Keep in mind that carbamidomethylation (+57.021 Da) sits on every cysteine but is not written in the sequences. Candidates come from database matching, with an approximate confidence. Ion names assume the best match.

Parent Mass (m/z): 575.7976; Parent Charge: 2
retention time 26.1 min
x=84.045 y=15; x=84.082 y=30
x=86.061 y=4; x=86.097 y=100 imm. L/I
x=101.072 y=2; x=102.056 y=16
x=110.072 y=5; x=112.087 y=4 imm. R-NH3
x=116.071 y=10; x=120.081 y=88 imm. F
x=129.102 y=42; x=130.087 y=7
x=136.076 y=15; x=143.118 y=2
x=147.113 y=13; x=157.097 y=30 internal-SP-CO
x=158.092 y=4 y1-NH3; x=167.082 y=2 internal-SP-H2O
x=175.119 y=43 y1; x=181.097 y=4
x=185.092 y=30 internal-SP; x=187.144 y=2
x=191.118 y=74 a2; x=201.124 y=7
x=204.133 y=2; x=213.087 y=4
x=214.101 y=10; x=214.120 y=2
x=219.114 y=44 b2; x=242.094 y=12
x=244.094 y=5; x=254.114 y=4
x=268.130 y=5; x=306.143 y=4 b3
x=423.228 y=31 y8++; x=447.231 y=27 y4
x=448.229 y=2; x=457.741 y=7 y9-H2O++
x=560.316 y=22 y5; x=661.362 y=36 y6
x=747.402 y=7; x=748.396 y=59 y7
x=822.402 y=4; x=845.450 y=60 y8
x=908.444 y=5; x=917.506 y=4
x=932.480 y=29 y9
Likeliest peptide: AFSPSTINTGR
Estimated confidence: very strong, 99%
Modified residues: none
Theoretical neutral mass: 1149.5778 Da
Error: +2.4 ppm
Matched intensity: 74%
Order not fixed by the main ion series: A1-F2, N8-G10

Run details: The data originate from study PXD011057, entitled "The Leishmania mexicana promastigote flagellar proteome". The sample was sourced from Leishmania mexicana MHOM/GT/2001/U1103. The study defines the protein composition of the Leishmania mexicana promastigote flagellum. Promastigotes were deflagellated by calcium shock and mechanical shearing; isolated flagella and deflagellated cell bodies were each split into detergent-soluble and detergent-insoluble fractions, and the four fractions were compared by label-free spectral index quantitation (SINQ) to find proteins enriched in each. The proteins underwent trypsin digestion. The experiment used Q Exactive as its mass spectrometer.